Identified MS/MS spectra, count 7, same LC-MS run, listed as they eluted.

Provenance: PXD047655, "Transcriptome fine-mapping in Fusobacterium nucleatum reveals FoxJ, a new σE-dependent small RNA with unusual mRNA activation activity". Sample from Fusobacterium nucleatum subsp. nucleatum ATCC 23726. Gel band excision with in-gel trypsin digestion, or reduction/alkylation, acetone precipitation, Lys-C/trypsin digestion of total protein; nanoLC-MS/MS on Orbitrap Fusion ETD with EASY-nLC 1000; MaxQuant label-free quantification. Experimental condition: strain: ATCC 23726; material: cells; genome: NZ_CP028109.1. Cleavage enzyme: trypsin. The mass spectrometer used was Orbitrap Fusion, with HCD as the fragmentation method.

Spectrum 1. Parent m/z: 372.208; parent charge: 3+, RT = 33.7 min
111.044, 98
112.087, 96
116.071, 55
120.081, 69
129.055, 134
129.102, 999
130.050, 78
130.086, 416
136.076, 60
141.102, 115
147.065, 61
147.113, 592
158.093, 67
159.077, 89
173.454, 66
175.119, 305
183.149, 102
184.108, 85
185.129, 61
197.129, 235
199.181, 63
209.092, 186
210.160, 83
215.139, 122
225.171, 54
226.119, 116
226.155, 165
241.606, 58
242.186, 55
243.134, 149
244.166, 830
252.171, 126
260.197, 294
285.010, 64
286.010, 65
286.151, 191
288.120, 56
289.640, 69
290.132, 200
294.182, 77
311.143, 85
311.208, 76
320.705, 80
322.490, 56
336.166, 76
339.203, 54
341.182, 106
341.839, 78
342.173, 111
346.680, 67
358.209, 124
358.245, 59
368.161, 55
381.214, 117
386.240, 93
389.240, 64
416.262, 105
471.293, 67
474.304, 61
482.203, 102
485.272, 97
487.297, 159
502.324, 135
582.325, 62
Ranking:
#1 KVTGEELNPK	0.99
Theoretical neutral mass: 1113.6030 Da
Annotation:
111.044, 98 <?>
112.087, 96 <?>
116.071, 55 <?>
120.081, 69 <?>
129.055, 134 <?>
129.102, 999 <y1-H2O>
130.050, 78 <?>
130.086, 416 <y1-NH3>
136.076, 60 <?>
141.102, 115 <?>
147.065, 61 <?>
147.113, 592 <y1>
158.093, 67 <?>
159.077, 89 <?>
173.454, 66 <?>
175.119, 305 <?>
183.149, 102 <?>
184.108, 85 <?>
185.129, 61 <?>
197.129, 235 <?>
199.181, 63 <?>
209.092, 186 <?>
210.160, 83 <b2-H2O>
215.139, 122 <?>
225.171, 54 <?>
226.119, 116 <?>
226.155, 165 <y2-H2O>
241.606, 58 <?>
242.186, 55 <?>
243.134, 149 <?>
244.166, 830 <y2>
252.171, 126 <?>
260.197, 294 <?>
285.010, 64 <?>
286.010, 65 <?>
286.151, 191 <?>
288.120, 56 <int(TGE)>
289.640, 69 <?>
290.132, 200 <?>
294.182, 77 <?>
311.143, 85 <?>
311.208, 76 <b3-H2O>
320.705, 80 <?>
322.490, 56 <?>
336.166, 76 <?>
339.203, 54 <?>
341.182, 106 <y3-NH3>
341.839, 78 <?>
342.173, 111 <?>
346.680, 67 <?>
358.209, 124 <y3>
358.245, 59 <a4>
368.161, 55 <?>
381.214, 117 <?>
386.240, 93 <b4>
389.240, 64 <?>
416.262, 105 <?>
471.293, 67 <y4>
474.304, 61 <?>
482.203, 102 <?>
485.272, 97 <?>
487.297, 159 <?>
502.324, 135 <?>
582.325, 62 <y5-H2O>

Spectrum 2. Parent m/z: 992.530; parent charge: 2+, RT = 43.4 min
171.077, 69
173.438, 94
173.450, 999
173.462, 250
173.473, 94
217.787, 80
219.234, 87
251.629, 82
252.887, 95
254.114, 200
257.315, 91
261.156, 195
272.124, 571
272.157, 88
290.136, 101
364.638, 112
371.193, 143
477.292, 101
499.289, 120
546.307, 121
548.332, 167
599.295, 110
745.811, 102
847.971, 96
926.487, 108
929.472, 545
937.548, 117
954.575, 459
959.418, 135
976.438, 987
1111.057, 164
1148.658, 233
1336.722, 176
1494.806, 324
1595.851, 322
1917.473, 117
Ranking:
#1 STTVTGTSTGHPVRVIENK	0.90
Theoretical neutral mass: 1983.0385 Da
Annotation:
171.077, 69 <b2-H2O>
173.438, 94 <?>
173.450, 999 <?>
173.462, 250 <?>
173.473, 94 <?>
217.787, 80 <?>
219.234, 87 <?>
251.629, 82 <?>
252.887, 95 <?>
254.114, 200 <?>
257.315, 91 <?>
261.156, 195 <y2>
272.124, 571 <b3-H2O>
272.157, 88 <?>
290.136, 101 <b3>
364.638, 112 <?>
371.193, 143 <b4-H2O>
477.292, 101 <?>
499.289, 120 <?>
546.307, 121 <?>
548.332, 167 <?>
599.295, 110 <?>
745.811, 102 <?>
847.971, 96 <y16++>
926.487, 108 <?>
929.472, 545 <?>
937.548, 117 <y8-NH3>
954.575, 459 <y8>
959.418, 135 <?>
976.438, 987 <?>
1111.057, 164 <?>
1148.658, 233 <y10>
1336.722, 176 <y12>
1494.806, 324 <y14>
1595.851, 322 <y15>
1917.473, 117 <?>

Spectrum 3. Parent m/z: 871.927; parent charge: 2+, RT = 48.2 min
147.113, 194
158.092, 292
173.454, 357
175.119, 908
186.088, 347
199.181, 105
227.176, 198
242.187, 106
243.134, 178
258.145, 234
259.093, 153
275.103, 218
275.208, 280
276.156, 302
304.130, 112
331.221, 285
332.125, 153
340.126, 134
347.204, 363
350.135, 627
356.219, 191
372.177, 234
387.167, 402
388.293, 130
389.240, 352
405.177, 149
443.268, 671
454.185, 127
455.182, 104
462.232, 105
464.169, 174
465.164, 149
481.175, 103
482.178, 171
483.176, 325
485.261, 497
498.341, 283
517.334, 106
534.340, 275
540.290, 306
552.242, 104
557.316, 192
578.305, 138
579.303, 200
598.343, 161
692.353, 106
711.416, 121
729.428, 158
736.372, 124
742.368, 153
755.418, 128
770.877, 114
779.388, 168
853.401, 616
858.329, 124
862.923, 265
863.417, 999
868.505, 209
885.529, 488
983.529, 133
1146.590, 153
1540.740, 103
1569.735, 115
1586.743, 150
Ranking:
#1 NASSGYYDLSKPERR	0.90
Theoretical neutral mass: 1741.8384 Da
Annotation:
147.113, 194 <?>
158.092, 292 <a2>
173.454, 357 <?>
175.119, 908 <y1>
186.088, 347 <b2>
199.181, 105 <?>
227.176, 198 <?>
242.187, 106 <?>
243.134, 178 <?>
258.145, 234 <?>
259.093, 153 <?>
275.103, 218 <?>
275.208, 280 <?>
276.156, 302 <?>
304.130, 112 <?>
331.221, 285 <y2>
332.125, 153 <?>
340.126, 134 <?>
347.204, 363 <?>
350.135, 627 <?>
356.219, 191 <?>
372.177, 234 <?>
387.167, 402 <?>
388.293, 130 <?>
389.240, 352 <?>
405.177, 149 <?>
443.268, 671 <y7++>
454.185, 127 <?>
455.182, 104 <?>
462.232, 105 <?>
464.169, 174 <?>
465.164, 149 <?>
481.175, 103 <?>
482.178, 171 <?>
483.176, 325 <?>
485.261, 497 <?>
498.341, 283 <?>
517.334, 106 <?>
534.340, 275 <?>
540.290, 306 <y4-NH3>
552.242, 104 <?>
557.316, 192 <y4>
578.305, 138 <?>
579.303, 200 <?>
598.343, 161 <?>
692.353, 106 <y11++>
711.416, 121 <?>
729.428, 158 <?>
736.372, 124 <?>
742.368, 153 <?>
755.418, 128 <y6-NH3>
770.877, 114 <y13-NH3++>
779.388, 168 <y13++>
853.401, 616 <?>
858.329, 124 <b8>
862.923, 265 <prec-H2O++>
863.417, 999 <prec-NH3++>
868.505, 209 <y7-NH3>
885.529, 488 <y7>
983.529, 133 <y8-NH3>
1146.590, 153 <y9-NH3>
1540.740, 103 <y13-NH3>
1569.735, 115 <?>
1586.743, 150 <?>

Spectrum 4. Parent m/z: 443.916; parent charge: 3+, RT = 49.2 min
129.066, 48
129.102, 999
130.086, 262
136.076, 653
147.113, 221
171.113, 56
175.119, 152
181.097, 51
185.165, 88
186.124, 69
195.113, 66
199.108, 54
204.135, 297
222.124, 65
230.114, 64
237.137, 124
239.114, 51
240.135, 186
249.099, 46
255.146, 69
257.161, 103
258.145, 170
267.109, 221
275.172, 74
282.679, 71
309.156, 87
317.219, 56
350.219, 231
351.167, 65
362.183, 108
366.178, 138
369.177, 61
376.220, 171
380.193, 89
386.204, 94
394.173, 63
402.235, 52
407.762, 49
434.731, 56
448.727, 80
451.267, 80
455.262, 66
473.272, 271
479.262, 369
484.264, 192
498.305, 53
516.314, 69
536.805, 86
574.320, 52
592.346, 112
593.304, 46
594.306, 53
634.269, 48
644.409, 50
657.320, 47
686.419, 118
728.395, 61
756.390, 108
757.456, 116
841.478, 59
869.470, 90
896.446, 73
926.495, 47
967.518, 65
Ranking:
#1 EKEELREVIGK	0.90
Theoretical neutral mass: 1328.7300 Da
Annotation:
129.066, 48 <?>
129.102, 999 <y1-H2O>
130.086, 262 <y1-NH3>
136.076, 653 <?>
147.113, 221 <y1>
171.113, 56 <?>
175.119, 152 <?>
181.097, 51 <?>
185.165, 88 <?>
186.124, 69 <y2-H2O>
195.113, 66 <?>
199.108, 54 <?>
204.135, 297 <y2>
222.124, 65 <?>
230.114, 64 <?>
237.137, 124 <?>
239.114, 51 <?>
240.135, 186 <b2-H2O>
249.099, 46 <?>
255.146, 69 <?>
257.161, 103 <?>
258.145, 170 <b2>
267.109, 221 <?>
275.172, 74 <?>
282.679, 71 <?>
309.156, 87 <?>
317.219, 56 <y3>
350.219, 231 <?>
351.167, 65 <?>
362.183, 108 <?>
366.178, 138 <?>
369.177, 61 <b3-H2O>
376.220, 171 <?>
380.193, 89 <?>
386.204, 94 <?>
394.173, 63 <?>
402.235, 52 <?>
407.762, 49 <y7++>
434.731, 56 <?>
448.727, 80 <b7-H2O++>
451.267, 80 <?>
455.262, 66 <?>
473.272, 271 <?>
479.262, 369 <?>
484.264, 192 <?>
498.305, 53 <int(LREV)>
516.314, 69 <?>
536.805, 86 <y9++>
574.320, 52 <?>
592.346, 112 <?>
593.304, 46 <?>
594.306, 53 <?>
634.269, 48 <?>
644.409, 50 <?>
657.320, 47 <?>
686.419, 118 <?>
728.395, 61 <?>
756.390, 108 <?>
757.456, 116 <?>
841.478, 59 <?>
869.470, 90 <?>
896.446, 73 <b7-H2O>
926.495, 47 <?>
967.518, 65 <?>
Probably co-isolated: IVHEIYTPTQK (3+), giving y2 275.172, b3 350.219, y3 376.220, y4 473.272, b4 479.262, y5 574.320, b5 592.346

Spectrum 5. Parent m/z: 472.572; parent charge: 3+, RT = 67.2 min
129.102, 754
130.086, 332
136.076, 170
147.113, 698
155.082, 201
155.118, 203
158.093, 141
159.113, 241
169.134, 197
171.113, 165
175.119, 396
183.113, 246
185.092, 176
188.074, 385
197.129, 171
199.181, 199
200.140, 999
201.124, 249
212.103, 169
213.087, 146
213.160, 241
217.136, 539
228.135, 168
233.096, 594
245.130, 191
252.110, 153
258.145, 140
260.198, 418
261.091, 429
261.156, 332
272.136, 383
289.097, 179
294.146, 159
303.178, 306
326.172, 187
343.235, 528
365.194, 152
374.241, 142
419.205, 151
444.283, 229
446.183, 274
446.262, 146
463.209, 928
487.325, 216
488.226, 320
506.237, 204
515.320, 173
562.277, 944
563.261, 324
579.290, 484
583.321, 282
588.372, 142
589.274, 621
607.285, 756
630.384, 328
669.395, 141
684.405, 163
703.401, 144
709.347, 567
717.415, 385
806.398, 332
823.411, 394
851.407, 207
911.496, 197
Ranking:
#1 MEMLGATVHAVEK	0.90
Theoretical neutral mass: 1414.6949 Da
Annotation:
129.102, 754 <y1-H2O>
130.086, 332 <y1-NH3>
136.076, 170 <?>
147.113, 698 <y1>
155.082, 201 <?>
155.118, 203 <?>
158.093, 141 <?>
159.113, 241 <?>
169.134, 197 <?>
171.113, 165 <?>
175.119, 396 <?>
183.113, 246 <?>
185.092, 176 <?>
188.074, 385 <?>
197.129, 171 <?>
199.181, 199 <?>
200.140, 999 <?>
201.124, 249 <?>
212.103, 169 <?>
213.087, 146 <?>
213.160, 241 <?>
217.136, 539 <?>
228.135, 168 <?>
233.096, 594 <a2>
245.130, 191 <?>
252.110, 153 <?>
258.145, 140 <y2-H2O>
260.198, 418 <?>
261.091, 429 <b2>
261.156, 332 <?>
272.136, 383 <?>
289.097, 179 <?>
294.146, 159 <?>
303.178, 306 <?>
326.172, 187 <?>
343.235, 528 <?>
365.194, 152 <?>
374.241, 142 <?>
419.205, 151 <?>
444.283, 229 <?>
446.183, 274 <?>
446.262, 146 <y4>
463.209, 928 <?>
487.325, 216 <?>
488.226, 320 <?>
506.237, 204 <?>
515.320, 173 <?>
562.277, 944 <?>
563.261, 324 <?>
579.290, 484 <?>
583.321, 282 <y5>
588.372, 142 <?>
589.274, 621 <?>
607.285, 756 <?>
630.384, 328 <?>
669.395, 141 <?>
684.405, 163 <?>
703.401, 144 <?>
709.347, 567 <?>
717.415, 385 <?>
806.398, 332 <?>
823.411, 394 <?>
851.407, 207 <?>
911.496, 197 <y9>
Probably co-isolated: RDFSTPFVC(cam)GAR (3+), giving y1 175.119, b2 272.136, y3 303.178, b3 419.205, y4 463.209, b4 506.237, y5 562.277, b5 607.285, y6 709.347, y7 806.398, b7 851.407

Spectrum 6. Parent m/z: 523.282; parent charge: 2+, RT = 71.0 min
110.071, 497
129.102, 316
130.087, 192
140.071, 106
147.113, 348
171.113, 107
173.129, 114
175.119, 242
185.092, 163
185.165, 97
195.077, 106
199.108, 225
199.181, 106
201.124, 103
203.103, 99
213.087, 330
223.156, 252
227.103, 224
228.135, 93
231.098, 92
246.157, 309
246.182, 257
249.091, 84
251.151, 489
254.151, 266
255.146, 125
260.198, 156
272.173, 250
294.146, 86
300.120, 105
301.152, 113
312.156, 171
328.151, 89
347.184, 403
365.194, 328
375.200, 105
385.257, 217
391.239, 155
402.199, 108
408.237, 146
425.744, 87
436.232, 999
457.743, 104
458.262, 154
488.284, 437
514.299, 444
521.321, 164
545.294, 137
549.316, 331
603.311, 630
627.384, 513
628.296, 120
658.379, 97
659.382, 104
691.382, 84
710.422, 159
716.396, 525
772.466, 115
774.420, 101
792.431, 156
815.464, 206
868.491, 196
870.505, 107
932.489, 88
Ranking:
#1 ETVLDLEAR	0.99
Theoretical neutral mass: 1044.5451 Da
Annotation:
110.071, 497 <?>
129.102, 316 <?>
130.087, 192 <?>
140.071, 106 <?>
147.113, 348 <?>
171.113, 107 <?>
173.129, 114 <?>
175.119, 242 <y1>
185.092, 163 <?>
185.165, 97 <?>
195.077, 106 <?>
199.108, 225 <?>
199.181, 106 <?>
201.124, 103 <?>
203.103, 99 <a2>
213.087, 330 <b2-H2O>
223.156, 252 <?>
227.103, 224 <?>
228.135, 93 <?>
231.098, 92 <b2>
246.157, 309 <y2>
246.182, 257 <?>
249.091, 84 <?>
251.151, 489 <?>
254.151, 266 <?>
255.146, 125 <?>
260.198, 156 <?>
272.173, 250 <?>
294.146, 86 <?>
300.120, 105 <?>
301.152, 113 <?>
312.156, 171 <b3-H2O>
328.151, 89 <?>
347.184, 403 <?>
365.194, 328 <?>
375.200, 105 <y3>
385.257, 217 <?>
391.239, 155 <?>
402.199, 108 <?>
408.237, 146 <y7++>
425.744, 87 <?>
436.232, 999 <?>
457.743, 104 <?>
458.262, 154 <?>
488.284, 437 <y4>
514.299, 444 <?>
521.321, 164 <?>
545.294, 137 <?>
549.316, 331 <?>
603.311, 630 <y5>
627.384, 513 <?>
628.296, 120 <?>
658.379, 97 <?>
659.382, 104 <?>
691.382, 84 <?>
710.422, 159 <?>
716.396, 525 <y6>
772.466, 115 <?>
774.420, 101 <?>
792.431, 156 <?>
815.464, 206 <y7>
868.491, 196 <?>
870.505, 107 <?>
932.489, 88 <?>

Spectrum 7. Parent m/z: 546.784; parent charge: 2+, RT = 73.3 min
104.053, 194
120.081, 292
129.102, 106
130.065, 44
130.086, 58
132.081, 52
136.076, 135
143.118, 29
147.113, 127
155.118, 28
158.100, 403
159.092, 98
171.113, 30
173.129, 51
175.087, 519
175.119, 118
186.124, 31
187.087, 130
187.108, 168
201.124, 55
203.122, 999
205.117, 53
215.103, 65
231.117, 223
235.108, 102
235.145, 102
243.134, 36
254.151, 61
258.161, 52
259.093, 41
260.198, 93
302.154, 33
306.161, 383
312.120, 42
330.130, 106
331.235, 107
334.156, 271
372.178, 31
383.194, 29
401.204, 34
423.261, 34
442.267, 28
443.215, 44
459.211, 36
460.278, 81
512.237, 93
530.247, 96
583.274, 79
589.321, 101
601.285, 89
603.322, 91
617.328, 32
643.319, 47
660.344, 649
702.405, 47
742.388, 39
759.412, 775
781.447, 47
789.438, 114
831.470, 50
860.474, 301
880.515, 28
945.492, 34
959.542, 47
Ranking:
#1 FWVGGGNSLR	0.99
Theoretical neutral mass: 1091.5512 Da
Annotation:
104.053, 194 <?>
120.081, 292 <F immonium>
129.102, 106 <?>
130.065, 44 <?>
130.086, 58 <?>
132.081, 52 <?>
136.076, 135 <?>
143.118, 29 <?>
147.113, 127 <?>
155.118, 28 <?>
158.100, 403 <?>
159.092, 98 <W immonium>
171.113, 30 <?>
173.129, 51 <?>
175.087, 519 <?>
175.119, 118 <y1>
186.124, 31 <?>
187.087, 130 <?>
187.108, 168 <?>
201.124, 55 <?>
203.122, 999 <?>
205.117, 53 <?>
215.103, 65 <?>
231.117, 223 <?>
235.108, 102 <?>
235.145, 102 <?>
243.134, 36 <?>
254.151, 61 <?>
258.161, 52 <?>
259.093, 41 <?>
260.198, 93 <?>
302.154, 33 <?>
306.161, 383 <a2>
312.120, 42 <?>
330.130, 106 <?>
331.235, 107 <?>
334.156, 271 <b2>
372.178, 31 <?>
383.194, 29 <?>
401.204, 34 <?>
423.261, 34 <?>
442.267, 28 <?>
443.215, 44 <?>
459.211, 36 <?>
460.278, 81 <?>
512.237, 93 <?>
530.247, 96 <?>
583.274, 79 <?>
589.321, 101 <?>
601.285, 89 <?>
603.322, 91 <y6>
617.328, 32 <?>
643.319, 47 <y7-NH3>
660.344, 649 <y7>
702.405, 47 <?>
742.388, 39 <y8-NH3>
759.412, 775 <y8>
781.447, 47 <?>
789.438, 114 <?>
831.470, 50 <?>
860.474, 301 <?>
880.515, 28 <?>
945.492, 34 <y9>
959.542, 47 <?>
Probably co-isolated: MVASIEEAIK (2+), giving y1 147.113, b2 231.117, y2 260.198, b3 302.154, y3 331.235, y4 460.278, y5 589.321, y6 702.405, y7 789.438, y8 860.474, y9 959.542